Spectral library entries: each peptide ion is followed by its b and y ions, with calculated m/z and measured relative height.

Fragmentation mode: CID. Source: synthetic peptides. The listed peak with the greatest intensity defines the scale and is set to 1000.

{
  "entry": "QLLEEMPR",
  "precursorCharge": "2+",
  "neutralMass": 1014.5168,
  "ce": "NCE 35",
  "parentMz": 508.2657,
  "x": [272.172,532.255,403.212,661.297,774.381,387.694,242.150,355.234,175.119,484.277,744.360,613.319,444.236,331.152,841.412,887.466],
  "intensity": [1000,950,880,860,640,460,170,150,80,80,70,60,50,40,40,40],
  "annotation": ["y(2)","y(4)","y(3)","y(5)","y(6)","y(6)^2+","b(2)","b(3)","y(1)","b(4)","b(6)","b(5)","y(7)^2+","y(5)^2+","b(7)","y(7)"]
}

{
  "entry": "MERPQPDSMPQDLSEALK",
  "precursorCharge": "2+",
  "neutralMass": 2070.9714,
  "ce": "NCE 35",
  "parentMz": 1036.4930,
  "x": [854.383,1218.604,1412.593,1072.455,906.898,660.393,1000.531,963.440,1741.752,642.303,1525.677,1812.789,941.415,1297.566,1655.795,1430.683,1925.873,417.191,547.309,739.356,775.420,871.380,763.342,1612.709,460.277,1131.571,331.234,706.800,970.973,514.244,1169.508,585.258,715.845,806.858,828.401,903.478,1333.630,566.289,609.805],
  "intensity": [1000,720,720,490,440,410,400,190,160,150,150,150,140,140,120,110,90,80,80,80,80,80,60,60,50,50,40,40,40,30,30,20,20,20,20,20,20,10,10],
  "annotation": ["b(7)","y(11)","b(12)","b(9)","b(16)^2+","y(6)","y(9)","b(17)^2+","b(15)","b(5)","b(13)","b(16)","b(8)","b(11)","y(15)","y(13)","b(17)","b(3)","y(5)","b(6)","y(7)","b(15)^2+","b(13)^2+","b(14)","y(4)","y(10)","y(3)","b(12)^2+","y(17)^2+","b(4)","b(10)","b(10)^2+","y(13)^2+","b(14)^2+","y(15)^2+","y(8)","y(12)","y(10)^2+","y(11)^2+"]
}

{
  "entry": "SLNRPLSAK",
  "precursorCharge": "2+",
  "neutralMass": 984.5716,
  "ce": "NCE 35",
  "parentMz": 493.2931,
  "x": [839.473,768.436,785.463,471.267,681.404,515.319,393.235,305.182,218.150,449.777,384.722,147.113,201.123,671.420,420.240,568.320,341.206,418.266,315.166],
  "intensity": [1000,600,530,490,390,370,280,250,170,170,150,140,140,100,80,50,30,30,20],
  "annotation": ["b(8)","b(7)","y(7)","b(4)","b(6)","y(5)","y(7)^2+","y(3)","y(2)","y(8)^2+","b(7)^2+","y(1)","b(2)","y(6)","b(8)^2+","b(5)","b(6)^2+","y(4)","b(3)"]
}